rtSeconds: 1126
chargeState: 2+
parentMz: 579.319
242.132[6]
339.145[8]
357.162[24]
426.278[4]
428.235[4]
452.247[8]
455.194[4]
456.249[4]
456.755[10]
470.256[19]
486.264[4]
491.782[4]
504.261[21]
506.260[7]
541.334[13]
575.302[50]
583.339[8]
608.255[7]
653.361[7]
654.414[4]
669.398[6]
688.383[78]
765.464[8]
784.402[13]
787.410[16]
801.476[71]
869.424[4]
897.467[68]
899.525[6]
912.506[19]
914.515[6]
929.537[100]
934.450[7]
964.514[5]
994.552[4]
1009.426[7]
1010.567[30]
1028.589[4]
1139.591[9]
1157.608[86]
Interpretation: [+42.0106]-SVQILAKDLE (fair, 70%)
Precursor neutral mass: 1156.623 Da
Assigned peaks: b4-H2O at 452.247, y8-NH3(2+) at 456.755, b4 at 470.256, y4 at 504.261, y5 at 575.302, b5 at 583.339, y6 at 688.383, y7 at 801.476, y8-NH3 at 912.506, y8 at 929.537, b9 at 1010.567, y9 at 1028.589

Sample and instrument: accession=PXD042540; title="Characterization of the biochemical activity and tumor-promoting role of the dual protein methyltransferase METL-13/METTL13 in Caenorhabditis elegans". The biological source of the sample is Caenorhabditis elegans. Digestion was done with Glu-C.